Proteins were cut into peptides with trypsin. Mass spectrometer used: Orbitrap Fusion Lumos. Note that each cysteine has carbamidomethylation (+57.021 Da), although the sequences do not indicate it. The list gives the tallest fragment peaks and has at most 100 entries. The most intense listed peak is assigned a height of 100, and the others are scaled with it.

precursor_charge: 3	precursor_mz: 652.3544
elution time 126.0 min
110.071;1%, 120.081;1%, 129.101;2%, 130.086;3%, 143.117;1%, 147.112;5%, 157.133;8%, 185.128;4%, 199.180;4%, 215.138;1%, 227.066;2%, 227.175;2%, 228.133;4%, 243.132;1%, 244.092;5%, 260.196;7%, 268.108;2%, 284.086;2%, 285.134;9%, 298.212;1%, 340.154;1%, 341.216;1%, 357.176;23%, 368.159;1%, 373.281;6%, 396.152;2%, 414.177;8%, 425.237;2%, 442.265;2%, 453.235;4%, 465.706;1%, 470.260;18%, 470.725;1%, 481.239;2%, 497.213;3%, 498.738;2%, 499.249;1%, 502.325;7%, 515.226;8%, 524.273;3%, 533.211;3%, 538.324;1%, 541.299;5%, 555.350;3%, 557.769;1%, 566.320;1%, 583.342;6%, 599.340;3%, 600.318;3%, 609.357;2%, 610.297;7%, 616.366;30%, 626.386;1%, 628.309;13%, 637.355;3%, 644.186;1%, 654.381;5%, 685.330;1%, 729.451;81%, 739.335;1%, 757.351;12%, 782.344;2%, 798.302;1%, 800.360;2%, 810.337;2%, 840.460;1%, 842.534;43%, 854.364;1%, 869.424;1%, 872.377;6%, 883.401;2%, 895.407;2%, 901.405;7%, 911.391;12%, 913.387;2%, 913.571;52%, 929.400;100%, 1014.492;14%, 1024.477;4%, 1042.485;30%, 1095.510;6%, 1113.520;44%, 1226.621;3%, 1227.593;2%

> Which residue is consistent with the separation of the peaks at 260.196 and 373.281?
The spacing comes out at 113.085. That corresponds to leucine or isoleucine (L/I), residue mass 113.084.

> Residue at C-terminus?
K, lysine.

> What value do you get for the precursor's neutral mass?
1954.041 Da, the result of (m/z minus 1.00728) times 3.

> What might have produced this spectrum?
FHETLEDGLAILNELIK, 99%

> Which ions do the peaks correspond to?
y1 at 147.112 | y2 at 260.196 | y3 at 373.281 | y4 at 502.325 | y5 at 616.366 | y6 at 729.451 | y7 at 842.534 | y8 at 913.571 | b2 at 285.134 | b3 at 414.177 | b4 at 515.226 | b5 at 628.309 | b6 at 757.351 | b7 at 872.377 | b8 at 929.400 | b9 at 1042.485 | b10 at 1113.520 | y1-H2O at 129.101 | y1-NH3 at 130.086 | y5-NH3 at 599.340 | b4-H2O at 497.213 | b5-H2O at 610.297 | b6-H2O at 739.335 | b7-H2O at 854.364 | b8-H2O at 911.391 | b9-H2O at 1024.477 | b10-H2O at 1095.510 | a5 at 600.318 | a8 at 901.405 | a9 at 1014.492 | internal LA-CO at 157.133 | internal LA at 185.128 | internal IL-CO at 199.180 | internal TL at 215.138 | internal IL at 227.175 | internal LN at 228.133 | internal LE at 243.132 | internal NE at 244.092 | internal LAI at 298.212 | internal ILN at 341.216 | internal LNE at 357.176 | internal HET at 368.159 | internal ILNE at 470.260 | internal HETL at 481.239 | H immonium at 110.071 | F immonium at 120.081

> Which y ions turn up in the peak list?
y1, y2, y3, y4, y5, y6, y7 and y8.

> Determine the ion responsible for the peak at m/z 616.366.
Peak at m/z 616.366, assigned y5: the last 5 residues (NELIK), charge 1+.